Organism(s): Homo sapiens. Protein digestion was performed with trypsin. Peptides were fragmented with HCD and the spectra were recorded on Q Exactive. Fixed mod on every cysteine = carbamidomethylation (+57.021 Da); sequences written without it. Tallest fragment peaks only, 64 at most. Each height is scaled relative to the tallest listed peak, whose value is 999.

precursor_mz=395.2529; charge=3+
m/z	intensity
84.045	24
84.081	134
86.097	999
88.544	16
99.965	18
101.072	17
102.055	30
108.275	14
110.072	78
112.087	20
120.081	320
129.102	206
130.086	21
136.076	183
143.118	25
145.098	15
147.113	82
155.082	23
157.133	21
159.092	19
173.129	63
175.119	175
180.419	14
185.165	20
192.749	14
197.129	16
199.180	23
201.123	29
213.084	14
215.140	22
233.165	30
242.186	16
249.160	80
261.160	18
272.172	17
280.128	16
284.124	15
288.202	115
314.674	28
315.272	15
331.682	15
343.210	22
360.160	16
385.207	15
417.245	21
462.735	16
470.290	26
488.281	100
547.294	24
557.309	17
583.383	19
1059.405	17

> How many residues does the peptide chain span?
A total of 10 residues.

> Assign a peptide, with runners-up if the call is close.
IKIDIIAELR
Match probability: 99%
Next best: nothing close

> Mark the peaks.
| m/z | ion |
|---|---|
| 84.045 | imm E-H2O |
| 84.081 | imm K-NH3 |
| 86.097 | imm L/I |
| 102.055 | imm E |
| 112.087 | imm R-NH3 |
| 175.119 | y1 |
| 242.186 | b2 |
| 288.202 | y2 |
| 417.245 | y3 |
| 470.290 | b4 |
| 488.281 | y4 |
| 583.383 | b5 |

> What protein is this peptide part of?
rRNA N(6)-adenosine-methyltransferase METTL5 (METTL5, Q9NRN9), residues 174 to 183.

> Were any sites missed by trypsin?
1 skipped, after K2.